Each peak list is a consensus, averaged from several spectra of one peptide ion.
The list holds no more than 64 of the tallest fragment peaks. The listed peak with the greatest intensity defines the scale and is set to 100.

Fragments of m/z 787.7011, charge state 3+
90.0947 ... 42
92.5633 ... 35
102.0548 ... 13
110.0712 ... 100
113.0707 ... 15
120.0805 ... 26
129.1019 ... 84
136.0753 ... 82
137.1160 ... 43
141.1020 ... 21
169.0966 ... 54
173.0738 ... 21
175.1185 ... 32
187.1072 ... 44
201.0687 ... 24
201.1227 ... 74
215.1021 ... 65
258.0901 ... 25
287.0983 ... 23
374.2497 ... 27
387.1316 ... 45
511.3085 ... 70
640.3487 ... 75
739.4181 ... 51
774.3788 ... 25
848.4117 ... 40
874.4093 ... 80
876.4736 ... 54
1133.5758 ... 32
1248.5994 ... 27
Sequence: VDLDGNPCGELDEQHVEHARK
Confidence: 99%
Mods: none
Chemical formula: C97H153N31O36S
Calculated monoisotopic mass: 2360.0815 Da
Intensity explained: 65%
Backbone bonds with an ion: 10 of 20
From protein: RNA chaperone ProQ (proQ, P45577)
Protein's organism: Escherichia coli
Assigned peaks: y3 = 374.25, y4 = 511.31, y5 = 640.35, y6 = 739.42, y7 = 876.47, y9 = 1133.58, y10 = 1248.60, y13^2 = 774.38, y15^2 = 874.41, b2 = 215.10, y1-18 = 129.10, a2 = 187.11, PC-28 internal = 173.07, PC internal = 201.07, PCG internal = 258.09, DGN internal = 287.10, PCGE internal = 387.13, immonium E = 102.05, immonium H = 110.07

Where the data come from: This sample is of Escherichia coli origin. The data were collected using HCD fragmentation.